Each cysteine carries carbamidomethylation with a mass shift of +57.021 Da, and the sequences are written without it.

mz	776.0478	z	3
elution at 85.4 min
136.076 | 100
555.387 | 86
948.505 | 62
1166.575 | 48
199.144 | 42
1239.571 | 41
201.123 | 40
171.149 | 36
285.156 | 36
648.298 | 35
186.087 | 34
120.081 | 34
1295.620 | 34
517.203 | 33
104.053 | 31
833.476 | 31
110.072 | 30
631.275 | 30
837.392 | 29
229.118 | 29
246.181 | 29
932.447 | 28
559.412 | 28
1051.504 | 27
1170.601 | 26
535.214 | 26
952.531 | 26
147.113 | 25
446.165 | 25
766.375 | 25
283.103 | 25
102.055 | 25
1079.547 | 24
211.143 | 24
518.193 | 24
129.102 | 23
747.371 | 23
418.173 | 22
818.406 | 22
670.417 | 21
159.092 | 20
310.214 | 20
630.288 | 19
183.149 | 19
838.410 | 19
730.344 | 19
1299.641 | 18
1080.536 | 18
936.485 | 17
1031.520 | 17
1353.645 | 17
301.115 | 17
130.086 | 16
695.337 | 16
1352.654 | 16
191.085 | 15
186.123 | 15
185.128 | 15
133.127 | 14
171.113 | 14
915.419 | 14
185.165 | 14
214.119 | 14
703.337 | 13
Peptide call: EGNYAIVANVESMDYDPLVVK
Assignment confidence: 0.99
Alternative assignments: none
Mods: none
Mass error: +0.7 ppm
Matched intensity: 72%
Source protein: Exocyst complex component 4 (EXOC4, Q96A65)
Taxon: Homo sapiens
Order taken from the database: E1-N3, Y4-A5, P17-V19
Labelled peaks:
mz,ion
102.055,a1
104.053,immonium M
129.102,y1-H2O
130.086,y1-NH3
136.076,immonium Y
147.113,y1
171.113,internal VA
171.149,internal VV-CO
183.149,internal PL-CO
185.128,internal AI
186.087,internal AN
186.123,internal NV-CO
199.144,internal VV
201.123,internal VE-CO
211.143,internal PL
214.119,internal NV
229.118,internal VE
246.181,y2
283.103,b3-H2O
285.156,internal VAN
301.115,b3
310.214,internal PLV
446.165,b4-H2O
517.203,b5-H2O
518.193,b5-NH3
535.214,b5
555.387,y5
630.288,b6-H2O
631.275,b6-NH3
648.298,b6
670.417,y6
730.344,b7-NH3
747.371,b7
818.406,b8
833.476,y7
915.419,b9-NH3
932.447,b9
948.505,y8
1031.520,b10
1079.547,y9
1166.575,y10
1295.620,y11

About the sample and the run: Sample organism: Homo sapiens. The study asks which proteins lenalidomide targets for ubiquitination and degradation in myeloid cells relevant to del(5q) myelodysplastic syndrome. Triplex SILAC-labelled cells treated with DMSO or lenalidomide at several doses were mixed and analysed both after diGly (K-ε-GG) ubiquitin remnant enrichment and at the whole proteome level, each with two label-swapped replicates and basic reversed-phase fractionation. Conditions of this sample: extract: whole proteome; method: triplex SILAC (light/medium/heavy), basic reversed-phase fractionation, Q Exactive; silac mix: light DMSO, medium lenalidomide 1 uM, heavy lenalidomide 10 uM; fraction: 03. The proteins had been digested by trypsin. Fragmentation was done with HCD.